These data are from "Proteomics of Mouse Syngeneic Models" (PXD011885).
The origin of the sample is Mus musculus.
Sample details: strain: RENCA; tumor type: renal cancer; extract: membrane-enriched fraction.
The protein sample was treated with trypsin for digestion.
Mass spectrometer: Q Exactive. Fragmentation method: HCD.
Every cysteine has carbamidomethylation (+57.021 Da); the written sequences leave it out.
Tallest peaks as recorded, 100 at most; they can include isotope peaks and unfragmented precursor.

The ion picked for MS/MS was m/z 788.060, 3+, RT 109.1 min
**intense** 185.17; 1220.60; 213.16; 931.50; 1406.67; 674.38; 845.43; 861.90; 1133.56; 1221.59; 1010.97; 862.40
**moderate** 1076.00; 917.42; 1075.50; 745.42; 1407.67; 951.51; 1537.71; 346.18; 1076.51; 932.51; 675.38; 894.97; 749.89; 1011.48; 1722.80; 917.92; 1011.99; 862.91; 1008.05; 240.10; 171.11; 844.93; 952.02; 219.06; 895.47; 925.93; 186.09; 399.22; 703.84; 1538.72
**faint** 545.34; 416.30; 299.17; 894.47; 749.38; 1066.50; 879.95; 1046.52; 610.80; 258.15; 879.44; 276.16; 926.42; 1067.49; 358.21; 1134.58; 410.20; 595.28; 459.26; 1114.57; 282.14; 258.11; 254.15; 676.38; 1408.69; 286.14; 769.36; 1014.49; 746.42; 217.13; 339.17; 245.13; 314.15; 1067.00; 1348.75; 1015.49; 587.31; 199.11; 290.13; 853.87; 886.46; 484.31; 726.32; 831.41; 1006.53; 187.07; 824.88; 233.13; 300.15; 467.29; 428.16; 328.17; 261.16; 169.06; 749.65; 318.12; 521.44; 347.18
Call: LVEGLQGQMWSSDWAEELRK
Conf.: firm
Mods: none
Calculated monoisotopic mass: 2361.1423 Da
Share of listed intensity explained: 64%
Protein: 2-hydroxyacyl-CoA lyase 2 (Ilvbl, Q8BU33)
Position in protein: 405-424
Species: Mus musculus
Measured neutral mass: 2361.158 Da
Interpreted peaks: 169.06 (internal EG-H2O), 171.11 (internal GL), 185.17 (a2+), 186.09 (internal QG), 187.07 (internal EG), 213.16 (b2+), 282.14 (internal EGL-H2O), 286.14 (internal VEG), 299.17 (internal GLQ), 300.15 (internal EGL), 314.15 (internal QGQ), 399.22 (b4+), 416.30 (y3+), 545.34 (y4+), 610.80 (y10++), 674.38 (y5+), 675.38 (y5+ iso1), 676.38 (y5+ iso2), 703.84 (y11++), 745.42 (y6+), 746.42 (y6+ iso1), 769.36 (y12++), 824.88 (y13-NH3++), 861.90 (y14++), 862.40 (y14++ iso1), 862.91 (y14++ iso2), 917.42 (y15-NH3++), 917.92 (y15-NH3++ iso1), 925.93 (y15++), 931.50 (y7+), 932.51 (y7+ iso1), 1010.97 (y17++), 1011.48 (y17++ iso1), 1046.52 (y8+), 1066.50 (y18-H2O++), 1067.00 (y18-H2O++ iso1), 1075.50 (y18++), 1076.00 (y18++ iso1), 1076.51 (y18++ iso2), 1133.56 (y9+), 1220.60 (y10+), 1406.67 (y11+), 1407.67 (y11+ iso1), 1537.71 (y12+), 1538.72 (y12+ iso1), 1722.80 (y14+)